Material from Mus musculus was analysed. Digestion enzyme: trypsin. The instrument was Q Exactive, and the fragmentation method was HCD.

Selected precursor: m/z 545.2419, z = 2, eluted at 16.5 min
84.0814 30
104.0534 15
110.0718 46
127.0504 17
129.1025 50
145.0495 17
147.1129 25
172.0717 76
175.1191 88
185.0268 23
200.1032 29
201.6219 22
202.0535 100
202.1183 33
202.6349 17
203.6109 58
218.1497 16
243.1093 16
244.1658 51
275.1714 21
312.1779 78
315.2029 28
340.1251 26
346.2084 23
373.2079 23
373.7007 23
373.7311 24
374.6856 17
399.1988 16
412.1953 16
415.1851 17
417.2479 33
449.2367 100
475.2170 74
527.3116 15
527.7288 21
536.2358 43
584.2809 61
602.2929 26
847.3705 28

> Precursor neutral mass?
1088.469 Da; that is (m/z − 1.00728) times 2.

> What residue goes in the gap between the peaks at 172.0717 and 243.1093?
gap=71.0376; residue=alanine (A); residue mass=71.0371

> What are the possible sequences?
GNAGGM[+15.9949]HHHR
ID confidence: 85%
Alternative assignments: GNAGGMH[+15.9949]HHR, 10%

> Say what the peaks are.
449.2367 → y3
175.1191 → y1
312.1779 → y2
172.0717 → b2
110.0718 → Imm-H
536.2358 → parent-H2O^2
847.3705 → y7
340.1251 → b5-NH3
243.1093 → b3
104.0534 → Imm-M

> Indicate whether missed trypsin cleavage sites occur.
Count: 0.

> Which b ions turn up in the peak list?
b2 and b3.